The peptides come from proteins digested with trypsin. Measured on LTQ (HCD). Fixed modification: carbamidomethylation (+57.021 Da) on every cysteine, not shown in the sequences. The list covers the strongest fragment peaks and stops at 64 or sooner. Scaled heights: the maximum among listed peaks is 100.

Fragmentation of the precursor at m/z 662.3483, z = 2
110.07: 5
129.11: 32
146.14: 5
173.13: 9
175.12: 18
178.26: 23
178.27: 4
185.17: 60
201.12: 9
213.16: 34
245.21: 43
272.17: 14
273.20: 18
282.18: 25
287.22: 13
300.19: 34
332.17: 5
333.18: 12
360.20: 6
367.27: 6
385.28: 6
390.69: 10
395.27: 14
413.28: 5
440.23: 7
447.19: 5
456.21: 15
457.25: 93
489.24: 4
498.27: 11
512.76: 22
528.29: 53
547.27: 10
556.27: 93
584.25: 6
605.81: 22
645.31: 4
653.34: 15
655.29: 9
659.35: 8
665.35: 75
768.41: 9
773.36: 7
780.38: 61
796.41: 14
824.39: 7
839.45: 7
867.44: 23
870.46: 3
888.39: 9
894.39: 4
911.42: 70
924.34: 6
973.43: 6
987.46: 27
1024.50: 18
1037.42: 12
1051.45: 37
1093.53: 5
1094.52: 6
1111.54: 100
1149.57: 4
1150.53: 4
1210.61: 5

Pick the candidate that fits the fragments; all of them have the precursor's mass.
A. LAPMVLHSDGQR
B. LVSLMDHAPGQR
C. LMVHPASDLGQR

B.

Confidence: 99%
Fragment assignments:
1111.54,y10
457.25,y4
556.27,y10++
665.35,y6
911.42,y8
780.38,y7
185.17,a2
528.29,y5
300.19,b3
213.16,b2
282.18,b3-H2O
867.44,b8
512.76,y9++
605.81,y11++
1024.50,y9
175.12,y1
653.34,precursor-H2O++
456.21,y8++
395.27,b4-H2O
796.41,b7
333.18,y6++
390.69,y7++
547.27,y10-H2O++
173.13,int(SL-CO)
201.12,int(SL)
768.41,a7
659.35,b6
440.23,y4-NH3
839.45,a8
360.20,y3
1094.52,y10-H2O isotope
385.28,a4
413.28,b4
1093.53,y10-H2O
110.07,immonium H
332.17,int(SLM)
447.19,int(SLMD)
1210.61,y11
1149.57,b11
894.39,y8-NH3